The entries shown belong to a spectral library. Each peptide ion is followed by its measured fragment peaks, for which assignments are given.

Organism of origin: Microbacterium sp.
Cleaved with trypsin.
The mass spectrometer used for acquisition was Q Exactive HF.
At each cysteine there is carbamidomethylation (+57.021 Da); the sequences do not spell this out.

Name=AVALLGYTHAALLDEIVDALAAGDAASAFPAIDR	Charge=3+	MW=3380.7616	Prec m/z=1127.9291
| ProductMz | rel_int | assignment |
| ---: | ---: | ---: |
| 242.150 | 16.6 | b3 |
| 245.076 | 11.3 | internal DE |
| 290.148 | 12.1 | y2 |
| 355.234 | 26.1 | b4 |
| 358.162 | 15.9 | internal LDE |
| 571.320 | 100.0 | y5 |
| 718.392 | 55.9 | y6 |
| 789.429 | 28.4 | y7 |
| 876.454 | 56.5 | y8 |
| 947.495 | 34.4 | y9 |
| 1018.529 | 32.1 | y10 |
| 1019.552 | 9.8 |  |
| 1068.588 | 11.9 | b11 |
| 1069.587 | 12.8 | b11 M+1 |
| 1133.561 | 30.5 | y11 |
| 1181.668 | 54.2 | b12 |
| 1184.603 | 12.2 | y24-NH3^2 |
| 1190.580 | 89.8 | y12 |
| 1261.624 | 43.0 | y13 |
| 1294.749 | 27.8 | b13 |
| 1314.677 | 12.3 |  |
| 1332.651 | 29.5 | y14 |
| 1538.825 | 14.4 | b15 |
Confidence in the match: very strong

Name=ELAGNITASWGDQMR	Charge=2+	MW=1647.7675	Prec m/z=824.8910
| ProductMz | rel_int | assignment |
| ---: | ---: | ---: |
| 127.049 | 3.5 |  |
| 129.066 | 3.7 | internal AG |
| 129.103 | 4.3 |  |
| 175.118 | 15.6 | y1 |
| 197.128 | 10.0 |  |
| 200.139 | 4.9 |  |
| 215.138 | 25.9 | a2 |
| 225.123 | 3.6 | b2-H2O |
| 233.131 | 5.1 |  |
| 243.108 | 22.9 | internal AGN |
| 243.134 | 16.5 | b2 |
| 244.092 | 4.1 | internal DQ |
| 261.124 | 3.1 |  |
| 268.162 | 3.3 |  |
| 295.130 | 4.4 |  |
| 296.160 | 6.1 | b3-H2O |
| 302.528 | 4.7 |  |
| 311.167 | 3.5 |  |
| 328.195 | 4.8 |  |
| 356.193 | 4.2 | internal LAGN |
| 422.203 | 4.1 |  |
| 434.217 | 15.1 | y3 |
| 439.233 | 3.9 |  |
| 440.215 | 7.3 |  |
| 467.221 | 4.2 | b5-H2O |
| 468.210 | 11.9 | b5-NH3 |
| 485.234 | 4.4 | b5 |
| 580.303 | 5.1 | b6-H2O |
| 606.261 | 19.7 | y5 |
| 792.350 | 22.8 | y6 |
| 879.373 | 38.8 | y7 |
| 950.416 | 39.7 | y8 |
| 1051.461 | 100.0 | y9 |
| 1164.542 | 22.0 | y10 |
| 1278.593 | 10.1 | y11 |
| 1335.598 | 22.1 | y12 |
| 1406.646 | 13.4 | y13 |
Confidence in the match: very strong